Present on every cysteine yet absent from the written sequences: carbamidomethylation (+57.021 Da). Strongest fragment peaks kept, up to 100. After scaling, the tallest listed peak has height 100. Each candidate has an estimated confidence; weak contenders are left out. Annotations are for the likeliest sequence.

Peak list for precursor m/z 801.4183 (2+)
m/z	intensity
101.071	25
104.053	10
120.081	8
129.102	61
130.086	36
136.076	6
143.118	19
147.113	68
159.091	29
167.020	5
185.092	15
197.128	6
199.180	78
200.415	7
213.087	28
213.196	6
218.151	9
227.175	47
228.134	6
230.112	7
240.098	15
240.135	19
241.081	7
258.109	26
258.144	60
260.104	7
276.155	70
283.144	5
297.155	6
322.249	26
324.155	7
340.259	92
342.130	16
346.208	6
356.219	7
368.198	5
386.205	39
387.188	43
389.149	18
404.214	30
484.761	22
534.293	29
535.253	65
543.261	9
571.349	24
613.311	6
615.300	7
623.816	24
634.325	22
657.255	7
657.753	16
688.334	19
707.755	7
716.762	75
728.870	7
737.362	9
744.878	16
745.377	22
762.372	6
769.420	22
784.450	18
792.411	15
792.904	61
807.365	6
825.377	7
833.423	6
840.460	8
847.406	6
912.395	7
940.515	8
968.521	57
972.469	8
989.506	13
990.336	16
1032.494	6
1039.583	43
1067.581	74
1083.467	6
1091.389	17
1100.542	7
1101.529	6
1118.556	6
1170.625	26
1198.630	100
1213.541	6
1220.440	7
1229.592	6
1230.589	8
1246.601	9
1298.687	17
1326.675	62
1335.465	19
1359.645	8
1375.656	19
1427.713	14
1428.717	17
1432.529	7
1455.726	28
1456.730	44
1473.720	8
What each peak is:
- b10, 1198.630
- a2, 199.180
- b9, 1067.581
- y2, 276.155
- y1, 147.113
- y4, 535.253
- b11, 1326.675
- y1-H2O, 129.102
- p-NH3^2, 792.904
- y2-H2O, 258.144
- b8, 968.521
- b2, 227.175
- b12 M+1, 1456.730
- a9, 1039.583
- y3-NH3, 387.188
- y3-H2O, 386.205
- y1-NH3, 130.086
- y3, 404.214
- b9^2, 534.293
- b12, 1455.726
- a10, 1170.625
- int(EQ), 258.109
- imm. Q, 101.071
- y10^2, 623.816
- b6, 769.420
- b8^2, 484.761
- y5, 634.325
- y12^2 M+1, 745.377
- y11^2, 688.334
- y11, 1375.656
- int(MQE), 389.149
- a11, 1298.687
- y12^2, 744.878
- int(EQ-H2O), 240.098
- p-H2O^2, 792.411
- y8, 989.506
- imm. M, 104.053
- y10, 1246.601
- y10-NH3 M+1, 1230.589
- b7, 840.460
- a8, 940.515
- int(MQ), 260.104
- y9-H2O, 1100.542
- b3, 356.219
- y10-NH3^2, 615.300
- int(EQ-CO), 230.112
- y7, 833.423
- y9, 1118.556
- int(QV), 228.134
- y10-NH3, 1229.592
- b5, 613.311
- y9-NH3, 1101.529
- y6, 762.372
Peptide: LLEQERAQVMQEK (99%)
PTMs: none
Monoisotopic mass: 1600.8243 Da
Protein: Coiled-coil domain-containing protein 127 (CCDC127, Q96BQ5)
Position in protein: 119-131
Protein's organism: Homo sapiens
Measured neutral mass: 1600.822 Da

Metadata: The specimen is from Homo sapiens. Sample details: method: Q Exactive, LC-MS/MS. The protein sample was treated with trypsin for digestion. Precursors were fragmented using HCD.